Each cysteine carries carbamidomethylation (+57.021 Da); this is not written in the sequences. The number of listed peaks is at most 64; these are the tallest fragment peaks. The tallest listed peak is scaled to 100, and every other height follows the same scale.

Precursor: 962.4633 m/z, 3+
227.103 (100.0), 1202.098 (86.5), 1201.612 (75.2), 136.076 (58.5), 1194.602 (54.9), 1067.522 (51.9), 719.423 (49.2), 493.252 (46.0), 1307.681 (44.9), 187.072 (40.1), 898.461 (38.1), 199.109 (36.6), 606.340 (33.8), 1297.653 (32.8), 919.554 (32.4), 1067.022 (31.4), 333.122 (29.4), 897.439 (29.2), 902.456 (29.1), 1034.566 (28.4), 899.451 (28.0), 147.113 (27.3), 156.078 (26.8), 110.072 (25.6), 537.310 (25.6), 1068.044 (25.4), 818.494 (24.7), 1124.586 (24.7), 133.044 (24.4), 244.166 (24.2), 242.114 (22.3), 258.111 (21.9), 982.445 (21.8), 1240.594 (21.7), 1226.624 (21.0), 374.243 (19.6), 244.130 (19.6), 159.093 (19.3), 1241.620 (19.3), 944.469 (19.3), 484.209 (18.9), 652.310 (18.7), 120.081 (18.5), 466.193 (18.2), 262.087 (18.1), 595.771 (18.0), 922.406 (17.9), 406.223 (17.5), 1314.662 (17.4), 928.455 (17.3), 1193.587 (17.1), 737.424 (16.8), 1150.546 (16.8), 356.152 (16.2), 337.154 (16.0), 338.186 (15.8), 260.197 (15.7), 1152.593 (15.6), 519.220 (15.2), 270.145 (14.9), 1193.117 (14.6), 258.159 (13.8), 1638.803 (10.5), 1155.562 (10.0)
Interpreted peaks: 156.078 y1+, 406.223 y3+, 493.252 y4+, 606.340 y5+, 719.423 y6+, 818.494 y7+, 919.554 y8+, 1034.566 y9+, 1194.602 y10+, 1307.681 y11+, 1067.022 y18++, 1201.612 y21++, 1314.662 y23++, 187.072 b2+, 258.111 b3+, 484.209 b5+, 652.310 b7+, 1150.546 b11+, 1240.594 b23++, 1193.117 y21-NH3++, 337.154 b4-H2O+, 466.193 b5-H2O+, 270.145 internal PAT, 338.186 internal LSH, 110.072 immonium H, 133.044 immonium C(cam), 136.076 immonium Y, 1067.522 y18++ M+1
Possible sequences:
1) EGAPEPATPHYNNSILCDTVLLSHLH - firm, 99%
PTMs: only the fixed ones
Calculated monoisotopic mass: 2884.3814 Da
Precursor error: -4.6 ppm
Share of listed intensity explained: 48%
Cleavage: one end was not made by the enzyme

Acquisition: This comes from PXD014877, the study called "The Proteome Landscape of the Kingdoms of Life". Conditions of this sample: organism: Gallus gallus; fraction: high-pH fraction 7. The sample was digested using trypsin. Mass spectrometer: Q Exactive. Fragmentation method: HCD.